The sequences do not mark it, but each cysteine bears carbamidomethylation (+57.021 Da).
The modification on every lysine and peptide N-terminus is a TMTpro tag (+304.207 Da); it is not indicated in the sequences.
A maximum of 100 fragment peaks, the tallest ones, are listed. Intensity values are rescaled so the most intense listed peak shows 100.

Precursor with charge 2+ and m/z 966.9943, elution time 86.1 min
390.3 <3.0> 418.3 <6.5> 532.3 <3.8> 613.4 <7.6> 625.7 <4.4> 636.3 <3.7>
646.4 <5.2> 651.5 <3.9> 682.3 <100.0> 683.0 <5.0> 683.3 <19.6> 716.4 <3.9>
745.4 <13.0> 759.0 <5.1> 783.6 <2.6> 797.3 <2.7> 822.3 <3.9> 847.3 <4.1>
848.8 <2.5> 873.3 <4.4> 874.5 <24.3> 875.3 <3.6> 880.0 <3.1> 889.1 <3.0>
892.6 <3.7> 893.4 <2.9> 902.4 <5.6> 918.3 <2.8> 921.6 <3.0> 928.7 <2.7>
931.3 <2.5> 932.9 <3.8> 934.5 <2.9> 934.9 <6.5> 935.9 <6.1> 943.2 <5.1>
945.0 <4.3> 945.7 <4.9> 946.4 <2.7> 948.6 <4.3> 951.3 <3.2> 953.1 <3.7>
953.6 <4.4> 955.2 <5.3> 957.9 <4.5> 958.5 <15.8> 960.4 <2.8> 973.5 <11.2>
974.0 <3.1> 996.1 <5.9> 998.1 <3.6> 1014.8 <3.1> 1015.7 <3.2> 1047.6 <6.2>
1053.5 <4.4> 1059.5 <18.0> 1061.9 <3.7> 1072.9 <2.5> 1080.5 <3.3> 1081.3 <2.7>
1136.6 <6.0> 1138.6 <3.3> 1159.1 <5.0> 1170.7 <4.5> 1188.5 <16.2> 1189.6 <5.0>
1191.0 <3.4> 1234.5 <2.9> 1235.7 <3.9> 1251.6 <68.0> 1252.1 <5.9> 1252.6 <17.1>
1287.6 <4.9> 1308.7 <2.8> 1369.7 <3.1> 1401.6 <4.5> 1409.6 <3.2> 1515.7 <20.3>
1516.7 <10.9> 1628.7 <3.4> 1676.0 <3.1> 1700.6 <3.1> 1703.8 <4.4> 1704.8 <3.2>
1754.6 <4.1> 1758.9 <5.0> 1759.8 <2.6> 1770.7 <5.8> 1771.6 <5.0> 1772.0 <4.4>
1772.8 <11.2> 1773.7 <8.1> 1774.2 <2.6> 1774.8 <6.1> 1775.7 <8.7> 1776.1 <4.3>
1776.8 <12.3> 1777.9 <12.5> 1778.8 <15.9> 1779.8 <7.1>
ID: INNVEVYDGTWYR
How sure: 99%
Chemical formula: C82[13C]7H130N20[15N]2O26; Calculated mass: 1931.9702 Da; Mass error: +2.0 ppm; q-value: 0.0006; Order not fixed by the main ion series: W11-Y12
Explained peaks:
m/z 682.3: y5
m/z 1251.6: b8
m/z 874.5: b5
m/z 1515.7: y12
m/z 1059.5: y8
m/z 1188.5: y9
m/z 745.4: b4
m/z 973.5: b6
m/z 1516.7: y12 iso1
m/z 418.3: b1
m/z 1136.6: b7
m/z 646.4: b3
m/z 1189.6: y9 iso1
m/z 1758.9: b12
m/z 1287.6: y10
m/z 1401.6: y11
m/z 532.3: b2
m/z 875.3: b5 iso1
m/z 1409.6: b10
m/z 390.3: a1
m/z 1234.5: b8-NH3
m/z 960.4: y7
m/z 1308.7: b9
m/z 797.3: y6
m/z 1759.8: b12 iso1

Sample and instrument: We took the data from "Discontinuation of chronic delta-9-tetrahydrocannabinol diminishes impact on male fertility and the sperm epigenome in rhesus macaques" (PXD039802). Organism of origin: Macaca mulatta. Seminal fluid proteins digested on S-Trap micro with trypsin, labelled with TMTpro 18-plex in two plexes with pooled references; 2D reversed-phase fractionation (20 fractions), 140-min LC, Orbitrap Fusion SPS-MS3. Experimental condition: run type: fraction series; material: seminal fluid; mixed conditions: pre-THC, moderate THC, heavy THC and post-discontinuation samples plus pooled reference. Enzymatic digestion was performed using trypsin. Recorded on Orbitrap Fusion. Fragment tolerance: 0.5 m/z.